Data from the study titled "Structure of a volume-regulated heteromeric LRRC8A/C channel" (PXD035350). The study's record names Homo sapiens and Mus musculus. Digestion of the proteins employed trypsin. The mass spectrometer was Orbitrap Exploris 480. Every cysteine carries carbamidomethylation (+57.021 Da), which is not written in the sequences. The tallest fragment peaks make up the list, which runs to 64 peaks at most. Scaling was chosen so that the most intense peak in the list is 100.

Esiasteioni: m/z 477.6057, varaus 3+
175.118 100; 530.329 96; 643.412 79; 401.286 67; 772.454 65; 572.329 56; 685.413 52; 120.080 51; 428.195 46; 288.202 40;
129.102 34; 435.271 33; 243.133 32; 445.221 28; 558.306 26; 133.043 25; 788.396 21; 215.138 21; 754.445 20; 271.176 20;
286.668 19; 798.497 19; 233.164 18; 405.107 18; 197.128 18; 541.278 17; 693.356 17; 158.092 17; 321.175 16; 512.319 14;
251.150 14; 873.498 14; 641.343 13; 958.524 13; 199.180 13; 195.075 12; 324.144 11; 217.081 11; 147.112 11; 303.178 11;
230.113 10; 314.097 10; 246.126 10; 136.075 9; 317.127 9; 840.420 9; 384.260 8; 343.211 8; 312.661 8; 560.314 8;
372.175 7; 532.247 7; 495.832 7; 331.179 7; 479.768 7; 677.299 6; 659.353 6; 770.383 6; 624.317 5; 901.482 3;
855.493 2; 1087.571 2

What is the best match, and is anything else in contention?
KMANLTELELIR
Est. probability: 99%
Other contenders: none found

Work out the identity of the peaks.
- y1-17, 158.092
- y1, 175.118
- int(LT-18), 197.128
- int(LT), 215.138
- int(EL), 243.133
- y2-17, 271.176
- y2, 288.202
- int(MAN), 317.127
- b6-18(2+), 321.175
- b3, 331.179
- int(ELE), 372.175
- y3-17, 384.260
- y3, 401.286
- b4-17, 428.195
- b4, 445.221
- y4-18, 512.319
- y4, 530.329
- b5-17, 541.278
- b5, 558.306
- b6-18, 641.343
- y5, 643.412
- b6, 659.353
- y6-18, 754.445
- b7-18, 770.383
- y6, 772.454
- b7, 788.396
- y7-18, 855.493
- y7, 873.498
- b8, 901.482
Another precursor seems to contribute: TQDECILHFLR, charge 3, m/z 477.91; its peaks: b2 230.113, y3 435.271, y4 572.329, y5 685.413, y6 798.497, y7 958.524, y8 1087.571